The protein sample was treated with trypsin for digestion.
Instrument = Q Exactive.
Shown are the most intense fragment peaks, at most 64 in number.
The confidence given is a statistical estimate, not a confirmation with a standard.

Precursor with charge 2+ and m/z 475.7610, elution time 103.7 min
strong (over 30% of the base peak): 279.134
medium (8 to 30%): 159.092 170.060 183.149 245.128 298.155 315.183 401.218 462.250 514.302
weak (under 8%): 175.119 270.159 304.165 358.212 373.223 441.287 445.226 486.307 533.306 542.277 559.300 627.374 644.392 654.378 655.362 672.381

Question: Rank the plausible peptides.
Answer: WKFPIPY (95%)

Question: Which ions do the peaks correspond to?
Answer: 279.134 [y(2)], 315.183 [b(2)], 462.250 [b(3)], 559.300 [b(4)], 672.381 [b(5)], 298.155 [b(2)-NH3], 445.226 [b(3)-NH3], 542.277 [b(4)-NH3], 654.378 [b(5)-H2O], 655.362 [b(5)-NH3], 644.392 [a(5)], 245.128 [internal FP], 358.212 [internal FPI], 373.223 [internal KFP], 486.307 [internal KFPI], 159.092 [imm. W]

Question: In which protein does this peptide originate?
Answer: Meprin A subunit (mep1a.2, A0A1S3MAL5), residues 74 to 80; the same sequence is also encoded elsewhere (other genes: 2).

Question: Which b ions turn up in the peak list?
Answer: b2, b3, b4 and b5.